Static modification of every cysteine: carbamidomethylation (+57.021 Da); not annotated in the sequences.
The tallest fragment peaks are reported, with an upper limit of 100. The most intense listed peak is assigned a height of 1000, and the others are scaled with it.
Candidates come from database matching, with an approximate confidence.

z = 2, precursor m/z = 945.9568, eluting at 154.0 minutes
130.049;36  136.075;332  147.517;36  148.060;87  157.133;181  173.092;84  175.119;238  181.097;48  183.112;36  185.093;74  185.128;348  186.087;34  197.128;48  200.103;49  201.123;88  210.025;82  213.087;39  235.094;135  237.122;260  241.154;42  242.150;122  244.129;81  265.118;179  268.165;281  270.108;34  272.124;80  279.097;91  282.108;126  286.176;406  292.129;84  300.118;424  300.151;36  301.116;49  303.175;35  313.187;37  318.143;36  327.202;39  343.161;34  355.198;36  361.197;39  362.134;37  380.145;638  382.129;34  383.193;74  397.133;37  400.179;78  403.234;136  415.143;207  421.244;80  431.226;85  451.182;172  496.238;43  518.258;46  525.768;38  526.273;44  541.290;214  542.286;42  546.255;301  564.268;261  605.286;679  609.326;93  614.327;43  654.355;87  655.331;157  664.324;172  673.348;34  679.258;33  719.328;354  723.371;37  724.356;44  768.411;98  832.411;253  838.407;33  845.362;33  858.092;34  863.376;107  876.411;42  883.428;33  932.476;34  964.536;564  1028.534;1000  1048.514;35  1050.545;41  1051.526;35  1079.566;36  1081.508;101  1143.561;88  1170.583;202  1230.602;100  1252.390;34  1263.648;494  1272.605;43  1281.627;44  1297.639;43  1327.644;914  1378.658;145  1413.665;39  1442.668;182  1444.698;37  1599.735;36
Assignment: LATYDPSDPVLNPM(ox)WR
Assignment confidence: secure
Close rivals: nothing close
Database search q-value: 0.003 | Measured neutral mass: 1889.899 Da
Peak annotations: imm. Y 136.075 | a2 157.133 | int. AT 173.092 | y1 175.119 | int. PS 185.093 | b2 185.128 | int. PV 197.128 | int. DP 213.087 | int. TY-CO 237.122 | int. TY 265.118 | b3-H2O 268.165 | int. YD 279.097 | int. DPS-H2O 282.108 | b3 286.176 | int. DPS 300.118 | int. VLN 327.202 | y2 361.197 | int. TYD-H2O 362.134 | int. TYD 380.145 | int. DPSD 415.143 | b4-H2O 431.226 | int. ATYD 451.182 | int. PSDPV 496.238 | y4-CH4SO 541.290 | b5-H2O 546.255 | b5 564.268 | y4 605.286 | int. PSDPVL 609.326 | y5-CH4SO 655.331 | y11++ 664.324 | y5 719.328 | y6-CH4SO 768.411 | y6 832.411 | b8-H2O 845.362 | b8 863.376 | y8-CH4SO 964.536 | y8 1028.534 | y9-CH4SO 1079.566 | y9 1143.561 | y10 1230.602 | y11-CH4SO 1263.648 | y11 1327.644 | y12 1442.668

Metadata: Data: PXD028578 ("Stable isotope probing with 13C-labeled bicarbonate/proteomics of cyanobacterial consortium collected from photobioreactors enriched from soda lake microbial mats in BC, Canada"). Sample species: Phormidium sp. OSCR. Peptides were generated by digestion with trypsin. Measured on Q Exactive (HCD).